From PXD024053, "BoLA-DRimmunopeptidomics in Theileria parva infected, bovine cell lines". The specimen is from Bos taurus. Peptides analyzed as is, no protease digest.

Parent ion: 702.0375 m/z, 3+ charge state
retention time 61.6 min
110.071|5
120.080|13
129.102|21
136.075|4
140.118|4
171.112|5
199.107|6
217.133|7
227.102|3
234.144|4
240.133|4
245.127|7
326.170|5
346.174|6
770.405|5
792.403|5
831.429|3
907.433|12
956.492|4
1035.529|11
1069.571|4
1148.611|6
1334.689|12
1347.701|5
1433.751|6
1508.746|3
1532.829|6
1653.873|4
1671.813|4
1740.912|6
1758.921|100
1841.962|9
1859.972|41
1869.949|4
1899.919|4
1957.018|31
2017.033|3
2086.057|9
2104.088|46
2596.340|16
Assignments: 120.080 -> immonium F, 171.112 -> int PT-CO, 199.107 -> int PT, 217.133 -> a(2), 227.102 -> int PE, 234.144 -> y(2), 245.127 -> b(2), 326.170 -> int PEV, 346.174 -> b(3), 770.405 -> b(7), 792.403 -> y(8), 831.429 -> y(15)^2, 907.433 -> y(9), 956.492 -> b(8), 1035.529 -> y(10), 1069.571 -> b(9), 1148.611 -> y(11), 1334.689 -> y(12), 1433.751 -> y(13), 1532.829 -> y(14), 1740.912 -> y(16)-H2O, 1758.921 -> y(16), 1841.962 -> y(17)-H2O, 1859.972 -> y(17), 1957.018 -> y(18), 2104.088 -> parent
ID: FPTPEVVWLKDGSLATEKS - very high
Calculated mass: 2103.0888 Da; Precursor mass error: +0.9 ppm; Bond coverage: 12 of 18; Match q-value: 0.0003; Protein: Vascular endothelial growth factor receptor 1 (FLT1, A0AAA9SN20); Location: 493-511; Species: Bos taurus